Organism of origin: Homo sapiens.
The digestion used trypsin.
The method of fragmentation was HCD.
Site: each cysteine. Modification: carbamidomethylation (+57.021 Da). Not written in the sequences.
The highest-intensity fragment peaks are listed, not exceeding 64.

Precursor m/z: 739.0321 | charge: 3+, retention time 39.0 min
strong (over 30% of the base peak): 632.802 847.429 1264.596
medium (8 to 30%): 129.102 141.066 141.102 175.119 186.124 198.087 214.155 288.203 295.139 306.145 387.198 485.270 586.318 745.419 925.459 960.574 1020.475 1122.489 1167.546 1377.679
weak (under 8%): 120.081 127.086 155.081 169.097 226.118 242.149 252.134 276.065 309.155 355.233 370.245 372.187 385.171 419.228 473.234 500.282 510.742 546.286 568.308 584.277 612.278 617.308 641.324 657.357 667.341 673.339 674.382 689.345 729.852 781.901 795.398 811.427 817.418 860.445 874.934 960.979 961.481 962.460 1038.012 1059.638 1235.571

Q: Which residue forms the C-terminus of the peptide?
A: The residue is arginine (R).

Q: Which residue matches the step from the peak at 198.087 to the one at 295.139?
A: Here the gap is 97.052, a match for proline (P) with its residue mass of 97.053.

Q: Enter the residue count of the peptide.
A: Length: 20 residues.

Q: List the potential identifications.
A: [Carbamyl]-PGPATDAGKIPFCDAKEEIR - 0.99

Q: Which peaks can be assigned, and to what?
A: 120.081 -> immonium F, 127.086 -> internal GP-CO, 141.066 -> b1, 141.102 -> internal PA-CO, 155.081 -> internal GP, 169.097 -> internal PA, 175.119 -> y1, 186.124 -> internal GK, 198.087 -> b2, 226.118 -> internal GPA, 276.065 -> internal CD, 288.203 -> y2, 295.139 -> b3, 370.245 -> internal AGKI, 372.187 -> internal DAGK, 385.171 -> internal PATD, 510.742 -> y8^2, 546.286 -> y4, 584.277 -> y9^2, 632.802 -> y10^2, 657.357 -> y5-NH3, 673.339 -> y18^3, 674.382 -> y5, 689.345 -> y11^2, 745.419 -> y6, 781.901 -> y13^2, 817.418 -> y14^2, 860.445 -> y7, 874.934 -> y15^2, 925.459 -> y16^2, 960.979 -> y17^2, 961.481 -> y17^2 iso1, 1020.475 -> y8, 1038.012 -> y19^2, 1167.546 -> y9, 1264.596 -> y10, 1377.679 -> y11